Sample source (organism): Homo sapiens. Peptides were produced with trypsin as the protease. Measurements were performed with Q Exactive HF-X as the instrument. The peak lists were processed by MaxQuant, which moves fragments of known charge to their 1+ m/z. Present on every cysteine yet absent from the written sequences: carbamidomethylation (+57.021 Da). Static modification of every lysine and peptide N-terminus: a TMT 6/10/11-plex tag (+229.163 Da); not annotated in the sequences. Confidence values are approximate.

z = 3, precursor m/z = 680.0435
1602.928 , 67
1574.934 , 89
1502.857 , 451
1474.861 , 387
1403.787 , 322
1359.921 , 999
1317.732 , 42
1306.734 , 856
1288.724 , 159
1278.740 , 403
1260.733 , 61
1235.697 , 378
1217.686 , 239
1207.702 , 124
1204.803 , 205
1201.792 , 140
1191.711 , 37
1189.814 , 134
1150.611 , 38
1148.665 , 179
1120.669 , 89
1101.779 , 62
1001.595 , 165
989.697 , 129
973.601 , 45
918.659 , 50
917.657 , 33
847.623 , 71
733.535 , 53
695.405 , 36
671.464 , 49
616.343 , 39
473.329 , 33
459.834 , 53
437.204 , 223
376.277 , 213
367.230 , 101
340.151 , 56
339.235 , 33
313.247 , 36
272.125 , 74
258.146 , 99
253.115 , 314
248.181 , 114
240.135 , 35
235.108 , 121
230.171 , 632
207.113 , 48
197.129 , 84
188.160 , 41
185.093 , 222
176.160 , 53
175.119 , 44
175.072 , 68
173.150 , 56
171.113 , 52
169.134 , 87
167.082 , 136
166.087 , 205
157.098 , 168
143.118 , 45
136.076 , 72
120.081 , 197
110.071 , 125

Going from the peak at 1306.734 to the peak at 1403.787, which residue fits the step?
It works out to 97.053, which fits proline (P) (residue mass 97.053).

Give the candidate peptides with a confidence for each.
  HGGYKFSAPVVPSSF (prob. 99%)

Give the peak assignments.
Imm-H at 110.07; Imm-F at 120.08; Imm-Y at 136.08; int. PS-CO at 157.10; y1 at 166.09; int. PS-H2O at 167.08; int. PV-CO at 169.13; int. SS at 175.07; int. PS at 185.09; int. PV at 197.13; whole tag at 230.17; y2-H2O at 235.11; int. PSS at 272.13; a1 at 339.24; y3 at 340.15; b1 at 367.23; y4 at 437.20; a5 at 973.60; b5 at 1001.60; a6 at 1120.67; b6 at 1148.67; a7 at 1207.70; b7-H2O at 1217.69; b7 at 1235.70; a8 at 1278.74; b8-H2O at 1288.72; b8 at 1306.73; b9 at 1403.79; a10 at 1474.86; b10 at 1502.86

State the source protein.
Importin-7 (IPO7, O95373), residues 1014 to 1028.

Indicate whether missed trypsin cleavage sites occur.
1: after K5.

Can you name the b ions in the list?
b1, b5, b6, b7, b8, b9 and b10.

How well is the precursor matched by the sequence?
The deviation from the calculated m/z of 680.0436 is -0.1 ppm.